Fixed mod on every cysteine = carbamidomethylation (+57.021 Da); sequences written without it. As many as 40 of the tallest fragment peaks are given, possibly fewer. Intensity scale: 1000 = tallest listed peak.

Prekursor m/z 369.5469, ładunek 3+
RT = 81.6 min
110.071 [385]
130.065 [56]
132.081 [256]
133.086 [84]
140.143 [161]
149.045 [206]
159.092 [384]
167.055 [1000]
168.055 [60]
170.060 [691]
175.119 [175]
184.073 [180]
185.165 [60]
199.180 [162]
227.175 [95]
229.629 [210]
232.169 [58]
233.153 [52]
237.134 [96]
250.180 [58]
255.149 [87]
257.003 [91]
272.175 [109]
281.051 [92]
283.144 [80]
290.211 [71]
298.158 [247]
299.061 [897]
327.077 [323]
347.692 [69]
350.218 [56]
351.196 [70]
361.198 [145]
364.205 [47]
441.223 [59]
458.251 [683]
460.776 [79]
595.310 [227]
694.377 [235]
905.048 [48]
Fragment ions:
175.12: y1 +R
361.20: y2 +W
458.25: y3 +P
229.63: y3(2+)
595.31: y4 +H
298.16: y4(2+)
694.38: y5 +V
347.69: y5(2+)
460.78: y7(2+) +LI
441.22: y3-NH3
272.18: a2
350.22: int(IVH)
110.07: immonium H
159.09: immonium W
Likeliest peptide: WLIVHPWR
P(correct): 99%
Elemental formula: C56H79N15O9
Calculated mass: 1105.6185 Da
Intensity explained: 38%
Bonds covered: 6 of 7
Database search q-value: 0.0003
Source protein: Terpene cyclase/mutase family member (A0A0F7SSB6)
Order not shown by the fragments: none

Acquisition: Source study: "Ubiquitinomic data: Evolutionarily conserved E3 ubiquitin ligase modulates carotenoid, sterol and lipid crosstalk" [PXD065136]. The analysed material came from Phaffia rhodozyma. Proteins were subjected to digestion with trypsin. MS/MS on Q Exactive HF-X, fragmentation by HCD.